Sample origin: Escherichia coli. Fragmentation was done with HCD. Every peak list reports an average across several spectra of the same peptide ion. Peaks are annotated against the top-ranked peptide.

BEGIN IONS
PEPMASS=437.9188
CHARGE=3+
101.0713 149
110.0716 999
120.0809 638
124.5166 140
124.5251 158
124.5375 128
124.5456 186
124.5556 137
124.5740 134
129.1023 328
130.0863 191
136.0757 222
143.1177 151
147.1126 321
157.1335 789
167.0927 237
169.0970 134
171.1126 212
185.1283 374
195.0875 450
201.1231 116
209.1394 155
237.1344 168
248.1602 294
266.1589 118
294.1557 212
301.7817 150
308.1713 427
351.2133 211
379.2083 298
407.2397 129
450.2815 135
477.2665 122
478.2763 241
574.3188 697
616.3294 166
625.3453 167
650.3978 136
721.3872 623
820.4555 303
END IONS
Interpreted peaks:
ion	m/z
imm(H)	110.0716
a2	157.1335
y5	574.3188
imm(F)	120.0809
y6	721.3872
internal-GH	195.0875
internal-LGH	308.1713
b2	185.1283
y1-H2O	129.1023
y1	147.1126
y7	820.4555
internal-ALGH	379.2083
y2	248.1602
internal-GH-CO	167.0927
internal-GHV	294.1557
internal-LG	171.1126
y1-NH3	130.0863
internal-HV	237.1344
internal-HV-CO	209.1394
internal-LG-CO	143.1177
imm(Q)	101.0713
internal-LGHV	407.2397
y4	477.2665
Rank 1: IALGHVFPTQTK
ID confidence: very high
Formula: C61H98N16O16; Theoretical neutral mass: 1310.7347 Da; Bond coverage: 7 of 11; From protein: Thiamine-phosphate synthase (thiE, P30137); Organism: Escherichia coli; Residues whose order the peaks leave open: I1-A2, L3-H5, T9-Q10